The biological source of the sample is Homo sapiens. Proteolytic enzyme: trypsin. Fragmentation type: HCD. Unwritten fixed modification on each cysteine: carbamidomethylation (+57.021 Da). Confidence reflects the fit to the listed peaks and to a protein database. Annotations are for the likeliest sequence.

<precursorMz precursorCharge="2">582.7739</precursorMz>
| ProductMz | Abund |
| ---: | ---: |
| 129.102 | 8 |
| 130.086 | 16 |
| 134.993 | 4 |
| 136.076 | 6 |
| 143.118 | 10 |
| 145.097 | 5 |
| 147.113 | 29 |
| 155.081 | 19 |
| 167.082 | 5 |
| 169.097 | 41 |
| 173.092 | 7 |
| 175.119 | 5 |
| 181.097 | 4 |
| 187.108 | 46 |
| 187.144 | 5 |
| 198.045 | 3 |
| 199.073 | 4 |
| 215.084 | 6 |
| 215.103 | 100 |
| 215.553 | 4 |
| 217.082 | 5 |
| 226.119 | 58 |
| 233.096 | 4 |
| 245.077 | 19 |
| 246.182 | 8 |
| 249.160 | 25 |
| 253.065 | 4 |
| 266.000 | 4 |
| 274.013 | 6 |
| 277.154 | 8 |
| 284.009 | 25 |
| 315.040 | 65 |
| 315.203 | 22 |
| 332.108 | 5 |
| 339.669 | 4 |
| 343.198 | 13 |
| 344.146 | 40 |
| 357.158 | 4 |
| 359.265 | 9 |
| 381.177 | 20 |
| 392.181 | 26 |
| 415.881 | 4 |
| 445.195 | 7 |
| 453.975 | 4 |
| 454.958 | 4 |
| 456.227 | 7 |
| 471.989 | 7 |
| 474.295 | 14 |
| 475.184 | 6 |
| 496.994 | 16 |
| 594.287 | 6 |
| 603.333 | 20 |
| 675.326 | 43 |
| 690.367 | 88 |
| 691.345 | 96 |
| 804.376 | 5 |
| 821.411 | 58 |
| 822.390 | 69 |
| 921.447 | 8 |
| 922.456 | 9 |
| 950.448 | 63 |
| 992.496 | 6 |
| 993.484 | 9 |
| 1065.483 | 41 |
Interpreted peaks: 147.113 y1 | 246.182 y2 | 359.265 y3 | 474.295 y4 | 603.333 y5 | 690.367 y6 | 821.411 y7 | 950.448 y8 | 1065.483 y9 | 215.103 b2 | 344.146 b3 | 475.184 b4 | 129.102 y1-H2O | 130.086 y1-NH3 | 804.376 y7-NH3 | 187.108 a2 | 199.073 int. SQ(+0.98)-H2O | 217.082 int. SQ(+0.98) | 245.077 int. DE | 332.108 int. SQ(+0.98)D | 445.195 int. SQ(+0.98)DI
Proposed peptide: VDEMSQ(+0.98)DIVK (confidence 0.99)
Modified residues: deamidation on Q6
Chemical formula: C48H81N11O20S
Backbone bonds with an ion: 9 of 9
From protein: Eukaryotic translation initiation factor 3 subunit H (EIF3H, O15372)
Protein positions: 250-259
Organism: Homo sapiens
Neutral mass: 1163.533 Da
Residues the ladder does not order: none